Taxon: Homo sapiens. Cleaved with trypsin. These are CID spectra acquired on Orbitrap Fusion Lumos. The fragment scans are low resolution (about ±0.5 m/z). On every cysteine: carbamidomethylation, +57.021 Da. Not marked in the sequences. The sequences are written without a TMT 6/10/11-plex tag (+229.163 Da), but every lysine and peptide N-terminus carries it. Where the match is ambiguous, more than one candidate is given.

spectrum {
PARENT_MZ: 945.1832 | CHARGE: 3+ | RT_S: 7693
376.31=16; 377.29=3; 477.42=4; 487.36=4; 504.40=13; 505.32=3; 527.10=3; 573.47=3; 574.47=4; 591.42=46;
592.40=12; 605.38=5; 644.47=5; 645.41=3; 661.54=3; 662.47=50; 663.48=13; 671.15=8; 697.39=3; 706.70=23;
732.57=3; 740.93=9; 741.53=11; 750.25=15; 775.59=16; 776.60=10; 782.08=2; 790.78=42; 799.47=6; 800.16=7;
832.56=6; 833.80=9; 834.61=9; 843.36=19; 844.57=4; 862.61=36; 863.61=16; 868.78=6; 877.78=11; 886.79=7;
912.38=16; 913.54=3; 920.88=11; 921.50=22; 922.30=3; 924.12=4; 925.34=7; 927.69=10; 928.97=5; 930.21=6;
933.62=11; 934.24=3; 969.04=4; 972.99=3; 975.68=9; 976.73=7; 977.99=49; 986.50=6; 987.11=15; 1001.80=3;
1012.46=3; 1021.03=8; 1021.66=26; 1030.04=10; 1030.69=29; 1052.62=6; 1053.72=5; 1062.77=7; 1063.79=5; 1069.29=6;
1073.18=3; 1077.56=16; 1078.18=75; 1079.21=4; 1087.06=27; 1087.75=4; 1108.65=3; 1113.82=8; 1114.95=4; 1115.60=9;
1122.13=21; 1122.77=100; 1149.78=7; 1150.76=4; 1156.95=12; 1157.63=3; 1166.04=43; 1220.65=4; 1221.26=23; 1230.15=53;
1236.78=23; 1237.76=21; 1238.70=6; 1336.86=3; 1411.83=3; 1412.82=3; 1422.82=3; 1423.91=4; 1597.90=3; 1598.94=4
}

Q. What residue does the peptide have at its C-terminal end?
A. Lysine [K].

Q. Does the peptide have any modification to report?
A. No, none to report.

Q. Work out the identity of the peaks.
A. {"y1": 376.31, "y1 isotope": 377.29, "y2-NH3": 487.36, "y2": 504.40, "y2 isotope": 505.32, "y3-H2O": 573.47, "y3": 591.42, "y3 isotope": 592.40, "y4-H2O": 644.47, "y4": 662.47, "y4 isotope": 663.48, "b12++": 706.70, "b13-H2O++": 740.93, "b13++": 750.25, "y5": 775.59, "y5 isotope": 776.60, "b14++": 799.47, "b15++": 843.36, "y6": 862.61, "y6 isotope": 863.61, "b17++": 930.21, "y7": 975.68, "y7 isotope": 976.73, "b18++": 986.50, "b19++": 1030.04, "b8": 1052.62, "b8 isotope": 1053.72, "y8": 1062.77, "y8 isotope": 1063.79, "b20-H2O++": 1077.56, "b20++": 1087.06, "b21++": 1122.13, "y9": 1149.78, "y9 isotope": 1150.76, "b22++": 1166.04, "y10": 1236.78, "y10 isotope": 1237.76, "b12": 1411.83, "y12": 1422.82, "y12 isotope": 1423.91, "b14": 1597.90}

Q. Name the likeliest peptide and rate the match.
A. LHLGSSLDSSNASVSSSLSLASQK (99%)

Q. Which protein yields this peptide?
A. Calcium/calmodulin-dependent protein kinase type 1D (CAMK1D, Q8IU85), residues 322 to 345.

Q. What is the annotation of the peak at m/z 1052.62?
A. The peak at m/z 1052.62 is b8: the first 8 residues (LHLGSSLD), charge 1+.

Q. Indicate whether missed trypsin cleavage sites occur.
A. It has none.

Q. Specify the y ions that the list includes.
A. y1, y2, y3, y4, y5, y6, y7, y8, y9, y10 and y12.